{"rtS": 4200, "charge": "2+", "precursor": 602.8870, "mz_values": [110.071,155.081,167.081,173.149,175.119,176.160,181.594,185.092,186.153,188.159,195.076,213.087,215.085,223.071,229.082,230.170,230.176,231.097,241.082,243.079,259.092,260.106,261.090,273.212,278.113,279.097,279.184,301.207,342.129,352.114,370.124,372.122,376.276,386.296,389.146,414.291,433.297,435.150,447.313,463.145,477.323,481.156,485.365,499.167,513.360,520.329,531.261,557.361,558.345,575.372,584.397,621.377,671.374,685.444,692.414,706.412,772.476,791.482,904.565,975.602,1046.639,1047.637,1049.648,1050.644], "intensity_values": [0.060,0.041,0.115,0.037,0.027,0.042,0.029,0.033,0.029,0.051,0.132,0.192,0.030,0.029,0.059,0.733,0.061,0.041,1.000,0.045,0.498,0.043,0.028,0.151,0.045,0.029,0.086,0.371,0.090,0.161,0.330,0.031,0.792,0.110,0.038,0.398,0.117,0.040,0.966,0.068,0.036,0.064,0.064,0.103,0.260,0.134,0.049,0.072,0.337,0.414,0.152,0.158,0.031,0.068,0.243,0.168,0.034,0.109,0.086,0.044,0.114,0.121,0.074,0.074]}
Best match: [TMT6plex]-ALVATSGK[TMT6plex]
How sure: almost certain, 99%
Formula: C48[13C]8H99N11[15N]2O15
Theoretical neutral mass: 1203.7593 Da
Precursor mass error: +0.1 ppm
Backbone bonds with an ion: 7 of 7
Neutral mass: 1203.759 Da
Stretches of unproven order: none
Matched peaks: 376.276 y1, 230.170 cleaved tag, 414.291 b2, 301.207 b1, 513.360 b3, 692.414 y5, 621.377 y4, 584.397 b4, 273.212 a1, 520.329 y3, 433.297 y2, 386.296 a2, 791.482 y6, 904.565 y7, 685.444 b5, 485.365 a3, 772.476 b6

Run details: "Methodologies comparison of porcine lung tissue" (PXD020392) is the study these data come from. Source organism: Sus scrofa domesticus. Lung proteins extracted by boiling in SDS/NP-40 lysis buffer, BCA and in-gel quantitation, TMT 11-plex labelling, peptide fractionation, Orbitrap LC-MS with MS2, SPS-MS3 or RTS-MS3 acquisition. Digested with trypsin. Instrument and fragmentation method: Orbitrap Fusion Lumos, HCD.